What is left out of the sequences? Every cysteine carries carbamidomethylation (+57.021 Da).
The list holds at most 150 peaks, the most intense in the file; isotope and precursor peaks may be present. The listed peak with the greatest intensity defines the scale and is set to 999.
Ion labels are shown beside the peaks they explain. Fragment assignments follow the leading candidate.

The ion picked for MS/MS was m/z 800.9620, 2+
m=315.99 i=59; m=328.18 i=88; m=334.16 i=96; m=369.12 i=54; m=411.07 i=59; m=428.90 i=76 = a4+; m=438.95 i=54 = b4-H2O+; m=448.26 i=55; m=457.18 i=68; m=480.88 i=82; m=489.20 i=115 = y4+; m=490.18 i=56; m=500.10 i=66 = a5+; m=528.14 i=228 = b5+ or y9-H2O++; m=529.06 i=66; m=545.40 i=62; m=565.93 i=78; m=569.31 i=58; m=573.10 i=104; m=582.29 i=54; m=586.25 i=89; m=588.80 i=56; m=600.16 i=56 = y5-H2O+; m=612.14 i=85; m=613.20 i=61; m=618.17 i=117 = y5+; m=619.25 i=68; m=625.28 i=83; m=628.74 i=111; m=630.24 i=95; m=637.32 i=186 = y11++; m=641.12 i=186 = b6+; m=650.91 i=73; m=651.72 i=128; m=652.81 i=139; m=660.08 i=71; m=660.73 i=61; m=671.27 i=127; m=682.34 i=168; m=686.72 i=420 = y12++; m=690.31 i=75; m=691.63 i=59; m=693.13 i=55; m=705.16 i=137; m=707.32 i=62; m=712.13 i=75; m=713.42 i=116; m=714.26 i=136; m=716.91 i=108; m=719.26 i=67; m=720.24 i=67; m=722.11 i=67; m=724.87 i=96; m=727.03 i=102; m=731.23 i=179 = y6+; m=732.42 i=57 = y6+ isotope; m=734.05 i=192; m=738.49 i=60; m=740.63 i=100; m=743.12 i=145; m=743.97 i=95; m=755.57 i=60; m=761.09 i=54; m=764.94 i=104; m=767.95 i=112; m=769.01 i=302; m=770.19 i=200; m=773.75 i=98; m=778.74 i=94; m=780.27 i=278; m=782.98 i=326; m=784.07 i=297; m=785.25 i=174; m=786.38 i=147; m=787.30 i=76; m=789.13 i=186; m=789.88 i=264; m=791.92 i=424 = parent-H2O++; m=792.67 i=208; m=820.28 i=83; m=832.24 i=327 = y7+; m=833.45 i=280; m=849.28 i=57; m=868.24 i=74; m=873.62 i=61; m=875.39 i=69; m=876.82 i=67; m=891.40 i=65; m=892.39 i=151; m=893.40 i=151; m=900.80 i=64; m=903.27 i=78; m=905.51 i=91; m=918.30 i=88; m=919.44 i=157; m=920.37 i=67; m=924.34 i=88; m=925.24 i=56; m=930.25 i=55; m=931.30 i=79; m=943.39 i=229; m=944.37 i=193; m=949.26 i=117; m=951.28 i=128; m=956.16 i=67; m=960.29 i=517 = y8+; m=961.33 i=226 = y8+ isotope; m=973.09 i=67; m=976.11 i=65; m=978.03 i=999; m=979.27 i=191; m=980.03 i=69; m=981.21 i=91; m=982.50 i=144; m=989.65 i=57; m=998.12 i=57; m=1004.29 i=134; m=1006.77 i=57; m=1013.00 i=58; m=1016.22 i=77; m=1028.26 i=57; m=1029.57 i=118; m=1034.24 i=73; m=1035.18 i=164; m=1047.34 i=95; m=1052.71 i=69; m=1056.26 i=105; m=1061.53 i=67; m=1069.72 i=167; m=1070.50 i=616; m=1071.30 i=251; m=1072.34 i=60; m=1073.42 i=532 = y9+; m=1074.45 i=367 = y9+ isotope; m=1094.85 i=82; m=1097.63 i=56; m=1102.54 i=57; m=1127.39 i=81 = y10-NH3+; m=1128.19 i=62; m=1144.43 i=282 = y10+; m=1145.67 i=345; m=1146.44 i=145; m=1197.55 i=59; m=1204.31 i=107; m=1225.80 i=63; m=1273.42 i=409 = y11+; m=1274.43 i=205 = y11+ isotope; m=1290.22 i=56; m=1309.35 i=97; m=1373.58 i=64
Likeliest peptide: DLVEAIQTLETLKK
Posterior probability: 0.99
Modifications: none; Molecular formula: C71H125N17O24; Calculated mass: 1599.9083 Da; Precursor error: +0.7 ppm; Share of listed intensity explained: 25%; Cleavages seen: 9 of 13; Order taken from the database: D1-L2, T11-K14

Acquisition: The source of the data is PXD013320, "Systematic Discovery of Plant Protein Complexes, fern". Sample source (organism): Ceratopteris richardii. Sample conditions: run type: fraction series; material: frond extract; extract: native extract, size exclusion chromatography. Proteins were digested with trypsin. Source instrument: Orbitrap Fusion. Fragments were measured at unit resolution, so match them within 0.5 m/z.